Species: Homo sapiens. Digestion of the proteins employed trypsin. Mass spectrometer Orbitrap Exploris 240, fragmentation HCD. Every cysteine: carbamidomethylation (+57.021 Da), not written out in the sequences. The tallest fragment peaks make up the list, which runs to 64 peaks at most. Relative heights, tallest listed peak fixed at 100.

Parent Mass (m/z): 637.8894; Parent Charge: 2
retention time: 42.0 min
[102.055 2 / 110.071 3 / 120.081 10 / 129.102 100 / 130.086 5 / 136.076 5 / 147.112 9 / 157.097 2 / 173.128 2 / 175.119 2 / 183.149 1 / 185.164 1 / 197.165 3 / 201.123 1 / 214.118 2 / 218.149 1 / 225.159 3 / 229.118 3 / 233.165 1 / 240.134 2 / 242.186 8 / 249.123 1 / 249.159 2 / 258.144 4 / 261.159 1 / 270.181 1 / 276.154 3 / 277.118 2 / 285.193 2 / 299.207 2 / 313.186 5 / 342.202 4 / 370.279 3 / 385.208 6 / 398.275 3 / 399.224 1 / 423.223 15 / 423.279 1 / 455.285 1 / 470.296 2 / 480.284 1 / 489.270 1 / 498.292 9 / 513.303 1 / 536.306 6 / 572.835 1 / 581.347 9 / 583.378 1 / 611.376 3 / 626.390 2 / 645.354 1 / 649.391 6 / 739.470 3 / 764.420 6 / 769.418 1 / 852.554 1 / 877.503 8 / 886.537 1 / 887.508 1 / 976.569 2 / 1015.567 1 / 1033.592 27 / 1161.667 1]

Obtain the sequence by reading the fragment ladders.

Taking the precursor at m/z 637.8894 with its charge of 2+, we get a neutral mass of 1273.764 Da.

In the y series, reading runs from the C-terminus and begins at water plus a proton (19.018):
y1 147.112: +128.094 = K
y2 276.154: +129.042 = E
y3 423.223: +147.069 = F
y4 536.306: +113.083 = L/I
y5 649.391: +113.085 = L/I
y6 764.420: +115.029 = D
y7 877.503: +113.083 = L/I
y8 976.569: +99.066 = V
y9 1033.592: +57.023 = G
Step from the last y ion to MH+: 241.18 = a gap that fits K + L/I (order open)

Take a proton (1.007) as the start and read the b series from the N-terminus:
b2 242.186: +241.179 = a gap that fits K + L/I (order open)
b3 299.207: +57.021 = G
b4 398.275: +99.068 = V
b6 626.390: +228.115 = a gap that fits D + L/I, or E + V (order open)
b7 739.470: +113.080 = L/I
b8 852.554: +113.084 = L/I
From: last b ion; to: whole peptide (MH+ - H2O); difference: 404.21 = unidentified residues

That gives [gap 241.179]GVLDLLFEK; these steps do not settle the rest. Read L as L or I.

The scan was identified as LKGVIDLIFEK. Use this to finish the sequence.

241.179: LK, 241.179 by calculation
The peptide's calculated mass is 1273.765 Da.

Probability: 0.99
Fragment ions:
102.055 → immonium E
120.081 → immonium F
129.102 → y1-18
130.086 → y1-17
147.112 → y1
157.097 → internal GV
201.123 → internal ID-28
225.159 → b2-17
229.118 → internal ID
233.165 → internal IF-28
242.186 → b2
249.123 → internal FE-28
258.144 → y2-18
261.159 → internal IF
270.181 → internal GVI
276.154 → y2
277.118 → internal FE
285.193 → internal KGV
299.207 → b3
342.202 → internal IDL
370.279 → a4
385.208 → internal GVID
398.275 → b4
423.223 → y3
455.285 → internal IDLI
489.270 → internal DLIF
536.306 → y4
572.835 → y10-17^2+
581.347 → y10^2+
626.390 → b6
649.391 → y5
739.470 → b7
764.420 → y6
852.554 → b8
877.503 → y7
976.569 → y8
1033.592 → y9